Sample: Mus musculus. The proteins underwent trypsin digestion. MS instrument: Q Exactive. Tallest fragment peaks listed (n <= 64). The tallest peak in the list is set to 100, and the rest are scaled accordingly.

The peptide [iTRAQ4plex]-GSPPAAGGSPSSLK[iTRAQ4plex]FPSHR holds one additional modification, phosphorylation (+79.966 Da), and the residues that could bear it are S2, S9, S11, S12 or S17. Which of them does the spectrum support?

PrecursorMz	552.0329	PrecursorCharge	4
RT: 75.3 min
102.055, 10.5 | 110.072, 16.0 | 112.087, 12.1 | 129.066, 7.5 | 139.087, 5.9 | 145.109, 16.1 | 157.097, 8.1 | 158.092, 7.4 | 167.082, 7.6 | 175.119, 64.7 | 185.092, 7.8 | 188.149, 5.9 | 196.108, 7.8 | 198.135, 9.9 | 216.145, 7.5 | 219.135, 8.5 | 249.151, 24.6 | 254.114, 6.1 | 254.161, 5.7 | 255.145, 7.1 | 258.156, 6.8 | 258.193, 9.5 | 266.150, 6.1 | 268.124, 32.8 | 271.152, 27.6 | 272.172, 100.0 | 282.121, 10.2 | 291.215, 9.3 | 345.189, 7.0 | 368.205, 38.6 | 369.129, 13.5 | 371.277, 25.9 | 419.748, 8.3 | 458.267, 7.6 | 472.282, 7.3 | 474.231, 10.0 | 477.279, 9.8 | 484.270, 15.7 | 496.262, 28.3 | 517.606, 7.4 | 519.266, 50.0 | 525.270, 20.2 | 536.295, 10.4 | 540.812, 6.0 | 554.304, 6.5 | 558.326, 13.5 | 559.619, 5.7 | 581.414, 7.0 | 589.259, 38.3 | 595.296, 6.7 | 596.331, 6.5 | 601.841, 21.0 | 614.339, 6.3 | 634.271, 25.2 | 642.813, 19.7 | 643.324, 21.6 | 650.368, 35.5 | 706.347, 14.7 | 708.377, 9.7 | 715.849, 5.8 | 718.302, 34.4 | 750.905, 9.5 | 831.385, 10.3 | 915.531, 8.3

The ion evidence from b2 at 369.129, b5 at 634.271 and y13++ at 750.905 matches a modified S2 and not a modification on S9. Ion(s) y9++ at 601.841, b5 at 634.271 and y10++ at 650.368: match for S2, no match for S11. y9++ at 601.841, b5 at 634.271 and y10++ at 650.368 can be explained by S2 but not by S12. So it is S2: [iTRAQ4plex]-GS[Phospho]PPAAGGSPSSLK[iTRAQ4plex]FPSHR.

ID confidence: 0.99
Peaks accounted for: immonium H 110.072, immonium R-NH3 112.087, intact tag 145.109, y1-NH3 158.092, y1 175.119, int. PPA 266.150, b2-H3PO4 271.152, b3-H3PO4 368.205, b2 369.129, y6++ 458.267, y4 496.262, b5-H3PO4 536.295, y8++ 558.326, y9++ 601.841, b5 634.271, y10++ 650.368, y13++ 750.905, y6 915.531